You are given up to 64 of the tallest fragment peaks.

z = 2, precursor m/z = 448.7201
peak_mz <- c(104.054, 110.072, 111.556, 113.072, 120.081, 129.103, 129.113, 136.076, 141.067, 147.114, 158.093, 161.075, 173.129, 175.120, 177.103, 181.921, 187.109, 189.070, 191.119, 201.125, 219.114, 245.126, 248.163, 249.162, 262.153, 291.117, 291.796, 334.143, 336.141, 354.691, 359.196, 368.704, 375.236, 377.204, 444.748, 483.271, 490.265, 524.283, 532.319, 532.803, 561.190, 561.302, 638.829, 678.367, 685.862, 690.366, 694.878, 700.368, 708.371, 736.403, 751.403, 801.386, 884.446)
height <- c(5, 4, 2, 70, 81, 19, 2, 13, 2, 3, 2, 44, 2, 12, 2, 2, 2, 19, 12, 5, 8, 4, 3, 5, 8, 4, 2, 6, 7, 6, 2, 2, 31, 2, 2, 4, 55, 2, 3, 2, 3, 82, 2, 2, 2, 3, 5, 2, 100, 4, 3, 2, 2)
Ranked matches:
1. GMFADISR: 99%
Formula: C38H61N11O12S
Error: +3.9 ppm
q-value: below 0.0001
Organism: Acididesulfobacillus acetoxydans
Measured neutral mass: 895.426 Da
Identified fragments: 708.37 -> y6 | 561.30 -> y5 | 120.08 -> imm. F | 490.27 -> y4 | 161.08 -> a2 | 375.24 -> y3 | 189.07 -> b2 | 175.12 -> y1 | 191.12 -> int(FA-CO) | 262.15 -> y2 | 219.11 -> int(FA) | 336.14 -> b3 | 354.69 -> y6²⁺ | 334.14 -> int(FAD) | 104.05 -> imm. M | 201.13 -> int(IS) | 245.13 -> y2-NH3 | 690.37 -> y6-H2O | 173.13 -> int(IS-CO) | 129.11 -> imm. R | 158.09 -> y1-NH3

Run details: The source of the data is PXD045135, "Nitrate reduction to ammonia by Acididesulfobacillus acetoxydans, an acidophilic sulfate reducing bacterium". Sample from Acididesulfobacillus acetoxydans. Conditions of this sample: strain: DSM 29876; material: cells; medium: anoxic basal medium with glycerol and yeast extract; time: mid-exponential phase; treatment: nitrate as electron acceptor (20 mM nitrate). Protease for the digest: trypsin. The instrument in this experiment was Orbitrap Exploris 480; ions were fragmented by HCD.